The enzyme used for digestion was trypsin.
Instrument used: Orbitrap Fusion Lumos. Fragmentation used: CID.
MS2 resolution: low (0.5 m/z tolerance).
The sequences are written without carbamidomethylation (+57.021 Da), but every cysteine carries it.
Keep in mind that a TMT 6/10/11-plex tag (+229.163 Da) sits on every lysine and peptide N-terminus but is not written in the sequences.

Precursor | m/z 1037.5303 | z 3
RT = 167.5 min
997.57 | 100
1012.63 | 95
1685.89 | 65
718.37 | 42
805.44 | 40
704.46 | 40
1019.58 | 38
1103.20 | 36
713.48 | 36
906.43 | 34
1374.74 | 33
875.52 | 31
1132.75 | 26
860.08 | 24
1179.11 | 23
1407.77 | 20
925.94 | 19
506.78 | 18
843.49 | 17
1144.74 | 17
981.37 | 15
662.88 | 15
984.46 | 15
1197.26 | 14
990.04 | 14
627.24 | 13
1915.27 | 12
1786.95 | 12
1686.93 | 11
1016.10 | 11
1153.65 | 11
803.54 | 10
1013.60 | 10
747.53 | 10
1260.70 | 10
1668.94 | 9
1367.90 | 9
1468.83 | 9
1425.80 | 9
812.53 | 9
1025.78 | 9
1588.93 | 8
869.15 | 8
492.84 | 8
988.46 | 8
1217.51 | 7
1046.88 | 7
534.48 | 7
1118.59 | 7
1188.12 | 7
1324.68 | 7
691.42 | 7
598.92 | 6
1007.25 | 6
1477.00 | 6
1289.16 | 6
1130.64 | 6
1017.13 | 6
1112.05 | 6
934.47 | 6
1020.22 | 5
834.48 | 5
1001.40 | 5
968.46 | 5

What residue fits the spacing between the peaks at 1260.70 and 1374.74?
That is a gap of 114.04, so it matches asparagine (N) (residue mass 114.04).

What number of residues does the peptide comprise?
Its length is 27 residues.

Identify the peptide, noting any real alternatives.
1) FAGQNQHPSGATPTLNQLLTSPSPMMR [secure, 99%]

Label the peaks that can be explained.
506.78 b7^2
534.48 y4
598.92 b9^2
627.24 b10^2
662.88 b11^2
713.48 b12^2
718.37 y6
747.53 b5
803.54 b14-18^2
805.44 y7
812.53 b14^2
834.48 y15-18^2
843.49 y15^2
860.08 b15-18^2
869.15 b15^2
875.52 b6
906.43 y8
925.94 b16^2
990.04 b17^2
1012.63 b7
1013.60 b7 M+1
1019.58 y9
1046.88 b18^2
1103.20 b19^2
1118.59 y21^2
1132.75 y10
1144.74 b20-18^2
1153.65 b20^2
1188.12 b21-18^2
1197.26 b21^2
1260.70 y11
1289.16 b23^2
1324.68 b11
1367.90 y26^2
1374.74 y12
1407.77 b12-18
1425.80 b12
1468.83 b26^2
1588.93 y14
1668.94 y15-17
1685.89 y15
1686.93 y15 M+1
1786.95 y16